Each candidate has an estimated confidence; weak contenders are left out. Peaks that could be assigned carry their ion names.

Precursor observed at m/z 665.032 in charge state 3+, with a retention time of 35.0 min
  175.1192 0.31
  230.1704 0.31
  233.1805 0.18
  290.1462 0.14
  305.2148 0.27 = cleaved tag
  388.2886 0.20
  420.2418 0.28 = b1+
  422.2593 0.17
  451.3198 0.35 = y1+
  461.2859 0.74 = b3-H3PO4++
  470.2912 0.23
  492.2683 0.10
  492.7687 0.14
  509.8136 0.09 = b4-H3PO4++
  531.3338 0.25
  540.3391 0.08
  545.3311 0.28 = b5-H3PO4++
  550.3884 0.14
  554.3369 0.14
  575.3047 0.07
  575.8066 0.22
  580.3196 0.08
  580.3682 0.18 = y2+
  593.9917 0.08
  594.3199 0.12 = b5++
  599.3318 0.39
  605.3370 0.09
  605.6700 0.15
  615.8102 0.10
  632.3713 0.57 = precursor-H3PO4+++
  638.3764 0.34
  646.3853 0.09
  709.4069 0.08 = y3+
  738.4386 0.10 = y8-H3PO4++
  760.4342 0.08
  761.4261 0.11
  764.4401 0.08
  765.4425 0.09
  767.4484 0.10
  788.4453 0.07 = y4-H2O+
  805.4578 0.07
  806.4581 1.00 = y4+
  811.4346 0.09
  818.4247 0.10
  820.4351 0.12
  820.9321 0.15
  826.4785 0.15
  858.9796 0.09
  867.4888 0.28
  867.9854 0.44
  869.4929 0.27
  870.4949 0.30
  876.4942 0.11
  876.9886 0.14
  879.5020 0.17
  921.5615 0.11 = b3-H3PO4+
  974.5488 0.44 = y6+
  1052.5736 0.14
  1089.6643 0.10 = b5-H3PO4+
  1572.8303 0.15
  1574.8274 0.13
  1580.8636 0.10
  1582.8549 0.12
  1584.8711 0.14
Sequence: [TMTpro]-DK[TMTpro]S[Phospho]PAPEEK[TMTpro]
Reliability: 99%
Other contenders: none found
Modified residues: a TMTpro tag on the N-terminus, a TMTpro tag on K2, phosphorylation on S3 and a TMTpro tag on K9 | Chemical formula: C66[13C]21H145N14[15N]6O29P | Bond coverage: 6 of 8 | Protein: Serine/threonine-protein kinase MRCK gamma (CDC42BPG, Q6DT37) | Protein positions: 1460-1468 | Species: Homo sapiens

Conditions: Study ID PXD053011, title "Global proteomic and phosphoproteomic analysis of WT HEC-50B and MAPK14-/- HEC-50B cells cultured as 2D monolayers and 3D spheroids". The sample was taken from Homo sapiens. Sample details: strain: HEC-50B; material: cells; time: 12 days culture; extract: phosphopeptides (Fe-NTA enrichment); mixed conditions: wild type and MAPK14 knockout, 2D monolayer and 3D spheroid; fraction: 3. The digesting enzyme was trypsin. Instrument: Orbitrap Exploris 480, HCD.